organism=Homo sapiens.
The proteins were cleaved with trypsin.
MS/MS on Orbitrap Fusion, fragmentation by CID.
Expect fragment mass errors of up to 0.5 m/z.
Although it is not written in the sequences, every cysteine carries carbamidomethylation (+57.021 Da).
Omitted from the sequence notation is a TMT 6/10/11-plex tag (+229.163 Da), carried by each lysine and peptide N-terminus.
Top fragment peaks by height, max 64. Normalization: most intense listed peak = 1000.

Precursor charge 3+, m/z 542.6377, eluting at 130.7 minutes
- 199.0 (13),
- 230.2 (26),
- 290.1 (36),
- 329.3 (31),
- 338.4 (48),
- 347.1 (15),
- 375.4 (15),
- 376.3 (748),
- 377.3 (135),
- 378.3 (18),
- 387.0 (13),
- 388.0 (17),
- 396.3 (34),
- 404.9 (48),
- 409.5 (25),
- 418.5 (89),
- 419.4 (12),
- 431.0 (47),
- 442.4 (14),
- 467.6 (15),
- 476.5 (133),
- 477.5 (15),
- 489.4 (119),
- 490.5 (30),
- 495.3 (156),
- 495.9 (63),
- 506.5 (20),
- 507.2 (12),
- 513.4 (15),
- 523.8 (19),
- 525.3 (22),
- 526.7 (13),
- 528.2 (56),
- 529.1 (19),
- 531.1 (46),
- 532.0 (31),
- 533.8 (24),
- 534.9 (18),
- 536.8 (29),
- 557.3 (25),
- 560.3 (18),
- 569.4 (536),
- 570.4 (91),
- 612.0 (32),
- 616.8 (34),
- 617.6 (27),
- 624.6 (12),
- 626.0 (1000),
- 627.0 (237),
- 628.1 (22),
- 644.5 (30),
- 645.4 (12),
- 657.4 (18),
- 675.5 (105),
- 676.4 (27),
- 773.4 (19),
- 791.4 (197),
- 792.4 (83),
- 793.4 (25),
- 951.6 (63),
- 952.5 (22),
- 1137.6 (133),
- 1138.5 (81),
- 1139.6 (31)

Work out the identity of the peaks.
376.3 (y1 +K); 489.4 (y2 +L); 675.5 (y4 +EG); 338.4 (y4++); 418.5 (y5++ +C); 329.3 (b1 +V); 557.3 (b3 +LD); 644.5 (b4 +S); 791.4 (b5 +F); 396.3 (b5++); 951.6 (b6 +C); 476.5 (b6++); 1137.6 (b8 +EG); 569.4 (b8++); 626.0 (b9++ +L); 616.8 (b9-H2O++); 377.3 (y1 M+1); 490.5 (y2 M+1); 645.4 (b4 M+1); 676.4 (y4 M+1); 792.4 (b5 M+1); 952.5 (b6 M+1); 1138.5 (b8 M+1)

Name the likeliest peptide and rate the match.
- VLDSFCEGLK [0.99]

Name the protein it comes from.
Hemoglobin fetal subunit beta (P02081, Bos taurus), residues 66 to 75.

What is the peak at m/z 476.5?
The ion b6++ accounts for m/z 476.5: the first 6 residues (VLDSFC), charge 2+.